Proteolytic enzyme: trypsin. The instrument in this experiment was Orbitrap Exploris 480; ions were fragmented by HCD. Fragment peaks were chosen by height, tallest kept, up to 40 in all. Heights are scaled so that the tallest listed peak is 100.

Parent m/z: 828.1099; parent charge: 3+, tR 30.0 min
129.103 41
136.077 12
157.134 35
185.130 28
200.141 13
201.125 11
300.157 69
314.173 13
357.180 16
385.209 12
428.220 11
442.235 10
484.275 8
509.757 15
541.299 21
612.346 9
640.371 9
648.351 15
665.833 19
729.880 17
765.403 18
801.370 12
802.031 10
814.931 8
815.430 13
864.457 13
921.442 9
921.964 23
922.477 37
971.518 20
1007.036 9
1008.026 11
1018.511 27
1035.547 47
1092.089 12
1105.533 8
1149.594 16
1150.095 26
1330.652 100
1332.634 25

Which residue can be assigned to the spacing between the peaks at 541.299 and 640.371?
A difference of 99.072 is observed; it matches valine (V), residue mass 99.068.

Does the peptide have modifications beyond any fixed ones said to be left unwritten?
No modifications to list.

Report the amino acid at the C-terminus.
Arginine [R].

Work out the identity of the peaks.
648.351 is y6, 921.442 is y9, 1018.511 is y10, 509.757 is y10²⁺, 1105.533 is y11, 1330.652 is y14, 665.833 is y14²⁺, 729.880 is y15²⁺, 765.403 is y16²⁺, 814.931 is y17²⁺, 864.457 is y18²⁺, 921.964 is y19²⁺, 971.518 is y20²⁺, 1007.036 is y21²⁺, 1035.547 is y22²⁺, 1092.089 is y23²⁺, 1149.594 is y24²⁺, 185.130 is b2, 300.157 is b3, 541.299 is b6, 640.371 is b7, 157.134 is a2, 200.141 is internal AK, 314.173 is internal VDV, 357.180 is internal DLGA, 385.209 is internal AVDV, 815.430 is y17²⁺ 13C, 1150.095 is y24²⁺ 13C

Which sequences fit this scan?
ALDLGAVDVVAKPAGSPGTDLAAMSR - 0.99